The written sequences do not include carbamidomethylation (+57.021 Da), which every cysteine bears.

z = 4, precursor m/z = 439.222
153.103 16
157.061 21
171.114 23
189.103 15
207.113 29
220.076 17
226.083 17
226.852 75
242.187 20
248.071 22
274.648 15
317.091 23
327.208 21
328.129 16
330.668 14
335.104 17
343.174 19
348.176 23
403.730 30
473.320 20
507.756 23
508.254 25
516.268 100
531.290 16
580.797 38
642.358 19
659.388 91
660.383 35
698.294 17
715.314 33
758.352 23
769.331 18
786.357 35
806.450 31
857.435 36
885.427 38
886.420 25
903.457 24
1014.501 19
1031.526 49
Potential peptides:
#1 LKCSSFQN[Ammonia-loss]FGERAVK 0.35
#2 LKCSSFQ[Ammonia-loss]NFGERAVK 0.05
Measured neutral mass: 1752.859 Da
Labelled peaks (best match): 473.320 y4 | 659.388 y6 | 806.450 y7 | 403.730 y7^2+ | 1031.526 y9 | 516.268 y9^2+ | 242.187 b2 | 642.358 y6-17 | 1014.501 y9-17 | 507.756 y9-17^2+ | 580.797 y10-18^2+ | 171.114 int. AV | 220.076 int. CS-28 | 226.083 int. QN[Ammonia-loss] | 248.071 int. CS | 317.091 int. CSS-18 | 335.104 int. CSS | 343.174 int. GER | 508.254 y9-17^2+ isotope

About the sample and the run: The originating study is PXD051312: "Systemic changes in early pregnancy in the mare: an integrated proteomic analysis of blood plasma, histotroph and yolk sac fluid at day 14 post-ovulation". This one is from Equus caballus. The sample: health: non-pregnant; time: day 14 post-ovulation. Cleaved with trypsin. How were the ions fragmented? By HCD.